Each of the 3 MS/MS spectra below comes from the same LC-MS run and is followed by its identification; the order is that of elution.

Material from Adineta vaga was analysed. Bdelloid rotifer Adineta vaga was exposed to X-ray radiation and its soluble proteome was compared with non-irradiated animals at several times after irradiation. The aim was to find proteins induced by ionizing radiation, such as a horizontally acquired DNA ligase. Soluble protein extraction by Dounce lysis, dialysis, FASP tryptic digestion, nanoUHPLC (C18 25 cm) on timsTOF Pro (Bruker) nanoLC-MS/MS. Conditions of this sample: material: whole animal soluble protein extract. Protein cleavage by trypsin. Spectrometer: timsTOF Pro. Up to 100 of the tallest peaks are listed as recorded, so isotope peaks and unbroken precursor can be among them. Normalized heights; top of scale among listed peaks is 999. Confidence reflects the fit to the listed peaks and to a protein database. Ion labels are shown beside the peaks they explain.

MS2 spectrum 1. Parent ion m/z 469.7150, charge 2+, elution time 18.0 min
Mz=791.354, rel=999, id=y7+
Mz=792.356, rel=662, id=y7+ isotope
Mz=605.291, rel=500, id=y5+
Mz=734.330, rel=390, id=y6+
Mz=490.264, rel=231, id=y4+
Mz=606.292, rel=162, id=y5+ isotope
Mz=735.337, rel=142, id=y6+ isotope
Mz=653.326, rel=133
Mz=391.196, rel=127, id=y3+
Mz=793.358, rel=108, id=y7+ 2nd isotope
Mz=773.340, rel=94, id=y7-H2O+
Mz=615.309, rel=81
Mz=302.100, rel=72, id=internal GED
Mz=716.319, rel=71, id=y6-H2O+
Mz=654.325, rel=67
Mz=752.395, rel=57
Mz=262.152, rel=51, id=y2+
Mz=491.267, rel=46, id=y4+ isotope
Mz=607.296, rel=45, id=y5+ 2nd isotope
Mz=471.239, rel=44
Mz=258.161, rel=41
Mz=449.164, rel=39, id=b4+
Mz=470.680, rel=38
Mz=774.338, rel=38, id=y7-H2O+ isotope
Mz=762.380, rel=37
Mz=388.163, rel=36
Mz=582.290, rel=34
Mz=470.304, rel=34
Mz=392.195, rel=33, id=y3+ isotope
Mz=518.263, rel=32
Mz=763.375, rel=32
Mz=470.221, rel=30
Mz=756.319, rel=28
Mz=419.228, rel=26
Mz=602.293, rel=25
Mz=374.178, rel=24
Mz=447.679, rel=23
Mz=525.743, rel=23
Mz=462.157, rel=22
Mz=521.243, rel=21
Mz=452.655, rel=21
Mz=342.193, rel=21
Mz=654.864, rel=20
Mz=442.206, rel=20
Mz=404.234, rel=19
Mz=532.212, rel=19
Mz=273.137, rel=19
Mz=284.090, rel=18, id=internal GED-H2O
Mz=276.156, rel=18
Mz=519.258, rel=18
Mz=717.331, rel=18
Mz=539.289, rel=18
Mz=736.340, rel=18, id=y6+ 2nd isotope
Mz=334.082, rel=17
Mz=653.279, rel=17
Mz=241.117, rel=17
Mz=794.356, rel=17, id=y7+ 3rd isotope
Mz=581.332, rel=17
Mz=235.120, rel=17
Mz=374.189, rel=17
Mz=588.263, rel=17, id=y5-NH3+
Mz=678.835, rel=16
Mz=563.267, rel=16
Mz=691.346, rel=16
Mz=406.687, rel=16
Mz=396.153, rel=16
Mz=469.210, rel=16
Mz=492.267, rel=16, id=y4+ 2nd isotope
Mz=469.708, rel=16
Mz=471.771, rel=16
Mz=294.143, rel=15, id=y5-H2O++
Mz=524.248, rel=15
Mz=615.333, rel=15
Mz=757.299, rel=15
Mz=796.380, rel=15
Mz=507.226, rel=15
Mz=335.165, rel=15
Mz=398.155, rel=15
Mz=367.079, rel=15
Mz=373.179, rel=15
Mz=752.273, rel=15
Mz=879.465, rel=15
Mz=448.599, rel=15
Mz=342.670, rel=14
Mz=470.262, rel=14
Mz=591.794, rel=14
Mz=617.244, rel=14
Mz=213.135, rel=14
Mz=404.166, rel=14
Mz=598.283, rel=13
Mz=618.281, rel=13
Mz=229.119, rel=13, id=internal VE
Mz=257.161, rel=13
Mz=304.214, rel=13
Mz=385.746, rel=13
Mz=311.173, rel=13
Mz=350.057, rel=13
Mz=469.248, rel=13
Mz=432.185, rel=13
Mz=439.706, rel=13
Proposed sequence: FGEDVESR [99%]
Molecular formula: C39H59N11O16
Precursor mass error: +1.4 ppm
Backbone bonds with an ion: 6 of 7
Measured neutral mass: 937.415 Da

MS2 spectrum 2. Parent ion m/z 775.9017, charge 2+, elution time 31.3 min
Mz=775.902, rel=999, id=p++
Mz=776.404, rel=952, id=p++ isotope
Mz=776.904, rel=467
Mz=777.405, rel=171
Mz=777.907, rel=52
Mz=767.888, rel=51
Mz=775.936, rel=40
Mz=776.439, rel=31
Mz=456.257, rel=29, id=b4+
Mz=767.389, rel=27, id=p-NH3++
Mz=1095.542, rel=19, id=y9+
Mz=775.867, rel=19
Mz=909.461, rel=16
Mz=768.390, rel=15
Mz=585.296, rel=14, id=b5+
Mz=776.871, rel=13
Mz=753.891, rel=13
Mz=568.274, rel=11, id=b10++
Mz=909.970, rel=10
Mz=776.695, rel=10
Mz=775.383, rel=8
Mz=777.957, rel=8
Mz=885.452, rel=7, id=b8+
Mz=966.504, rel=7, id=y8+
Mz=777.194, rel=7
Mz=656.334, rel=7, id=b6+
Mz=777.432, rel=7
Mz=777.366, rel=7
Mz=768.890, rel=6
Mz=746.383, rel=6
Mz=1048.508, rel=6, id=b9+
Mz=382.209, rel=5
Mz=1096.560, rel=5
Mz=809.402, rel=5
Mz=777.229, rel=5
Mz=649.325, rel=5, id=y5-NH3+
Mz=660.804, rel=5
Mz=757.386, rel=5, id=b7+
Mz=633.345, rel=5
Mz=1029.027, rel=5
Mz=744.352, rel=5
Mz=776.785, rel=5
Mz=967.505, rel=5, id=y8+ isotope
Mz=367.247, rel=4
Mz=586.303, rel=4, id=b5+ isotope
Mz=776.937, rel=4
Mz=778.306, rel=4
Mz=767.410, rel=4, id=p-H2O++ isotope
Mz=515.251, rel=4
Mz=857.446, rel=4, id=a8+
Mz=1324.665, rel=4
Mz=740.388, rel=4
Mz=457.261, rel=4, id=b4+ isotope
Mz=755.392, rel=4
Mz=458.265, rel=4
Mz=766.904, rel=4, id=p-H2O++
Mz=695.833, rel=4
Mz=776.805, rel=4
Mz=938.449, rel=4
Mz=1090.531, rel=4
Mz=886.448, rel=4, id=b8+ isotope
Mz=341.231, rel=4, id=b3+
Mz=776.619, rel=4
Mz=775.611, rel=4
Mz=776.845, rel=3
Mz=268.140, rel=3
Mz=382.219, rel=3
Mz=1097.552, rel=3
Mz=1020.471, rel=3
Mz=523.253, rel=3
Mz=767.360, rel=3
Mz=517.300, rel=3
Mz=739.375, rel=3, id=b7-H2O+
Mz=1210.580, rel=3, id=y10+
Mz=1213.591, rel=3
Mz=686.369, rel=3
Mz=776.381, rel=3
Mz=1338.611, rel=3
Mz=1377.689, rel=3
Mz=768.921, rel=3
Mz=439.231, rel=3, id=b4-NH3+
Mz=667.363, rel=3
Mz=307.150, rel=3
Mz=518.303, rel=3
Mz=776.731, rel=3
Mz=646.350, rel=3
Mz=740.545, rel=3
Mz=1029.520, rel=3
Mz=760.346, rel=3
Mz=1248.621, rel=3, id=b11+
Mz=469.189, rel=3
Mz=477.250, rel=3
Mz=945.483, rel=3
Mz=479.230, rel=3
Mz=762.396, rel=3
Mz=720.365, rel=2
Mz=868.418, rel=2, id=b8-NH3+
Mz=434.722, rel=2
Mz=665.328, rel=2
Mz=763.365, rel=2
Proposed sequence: RALDEATQYSLQR [99%]
Molecular formula: C65H107N21O23
Precursor mass error: +2.6 ppm
Backbone bonds with an ion: 9 of 12
Measured neutral mass: 1549.789 Da

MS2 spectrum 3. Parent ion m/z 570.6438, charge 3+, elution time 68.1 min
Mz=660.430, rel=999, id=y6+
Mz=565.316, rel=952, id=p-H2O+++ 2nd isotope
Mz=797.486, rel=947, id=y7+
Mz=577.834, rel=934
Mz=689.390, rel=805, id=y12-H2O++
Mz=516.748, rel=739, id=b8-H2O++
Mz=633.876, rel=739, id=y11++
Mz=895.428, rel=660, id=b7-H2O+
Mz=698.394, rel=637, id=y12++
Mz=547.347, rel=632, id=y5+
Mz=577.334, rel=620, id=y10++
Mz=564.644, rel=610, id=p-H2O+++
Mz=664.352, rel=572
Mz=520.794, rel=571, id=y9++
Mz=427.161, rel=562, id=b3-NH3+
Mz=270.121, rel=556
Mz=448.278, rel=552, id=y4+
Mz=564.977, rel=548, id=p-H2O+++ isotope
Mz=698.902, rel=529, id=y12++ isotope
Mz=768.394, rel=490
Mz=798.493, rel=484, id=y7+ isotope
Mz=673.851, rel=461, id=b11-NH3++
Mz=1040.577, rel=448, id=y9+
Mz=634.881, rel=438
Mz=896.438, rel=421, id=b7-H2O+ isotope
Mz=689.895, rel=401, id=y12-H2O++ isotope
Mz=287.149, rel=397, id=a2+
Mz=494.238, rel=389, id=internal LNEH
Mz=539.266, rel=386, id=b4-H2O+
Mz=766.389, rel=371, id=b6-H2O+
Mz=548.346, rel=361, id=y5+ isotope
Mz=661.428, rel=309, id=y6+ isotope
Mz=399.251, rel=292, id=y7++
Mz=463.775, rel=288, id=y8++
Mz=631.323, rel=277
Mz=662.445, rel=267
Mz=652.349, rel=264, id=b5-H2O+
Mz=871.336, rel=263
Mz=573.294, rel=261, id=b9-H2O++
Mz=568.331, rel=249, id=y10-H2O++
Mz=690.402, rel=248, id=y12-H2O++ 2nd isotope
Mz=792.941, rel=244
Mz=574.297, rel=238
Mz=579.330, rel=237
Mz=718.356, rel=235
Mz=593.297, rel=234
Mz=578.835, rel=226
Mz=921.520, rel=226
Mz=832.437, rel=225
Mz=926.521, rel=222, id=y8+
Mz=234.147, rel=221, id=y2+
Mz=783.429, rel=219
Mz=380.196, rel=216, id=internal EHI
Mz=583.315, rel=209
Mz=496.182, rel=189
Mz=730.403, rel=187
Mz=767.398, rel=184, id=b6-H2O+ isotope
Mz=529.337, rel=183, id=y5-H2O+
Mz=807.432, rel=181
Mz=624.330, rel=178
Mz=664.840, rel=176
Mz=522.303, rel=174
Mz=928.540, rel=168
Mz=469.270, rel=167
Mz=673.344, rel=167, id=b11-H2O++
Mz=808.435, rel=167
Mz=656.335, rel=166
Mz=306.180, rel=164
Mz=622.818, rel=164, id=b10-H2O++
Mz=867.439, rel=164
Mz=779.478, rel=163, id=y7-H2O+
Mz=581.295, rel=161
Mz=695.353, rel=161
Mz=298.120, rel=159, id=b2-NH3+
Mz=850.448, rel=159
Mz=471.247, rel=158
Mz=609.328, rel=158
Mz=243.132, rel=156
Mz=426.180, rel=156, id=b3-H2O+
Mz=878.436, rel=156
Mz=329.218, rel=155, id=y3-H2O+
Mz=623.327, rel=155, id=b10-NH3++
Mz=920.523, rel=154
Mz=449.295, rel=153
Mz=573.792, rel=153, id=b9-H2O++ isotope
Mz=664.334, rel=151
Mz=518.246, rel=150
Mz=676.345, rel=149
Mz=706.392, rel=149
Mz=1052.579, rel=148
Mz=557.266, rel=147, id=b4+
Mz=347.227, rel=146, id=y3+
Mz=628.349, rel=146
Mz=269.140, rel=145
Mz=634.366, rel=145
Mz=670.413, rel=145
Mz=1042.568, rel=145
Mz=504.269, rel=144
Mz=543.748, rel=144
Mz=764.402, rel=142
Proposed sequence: QWELLNEHIVTLSK [99%]
Molecular formula: C78H124N20O23
Precursor mass error: -3.1 ppm
Backbone bonds with an ion: 11 of 13
Measured neutral mass: 1708.910 Da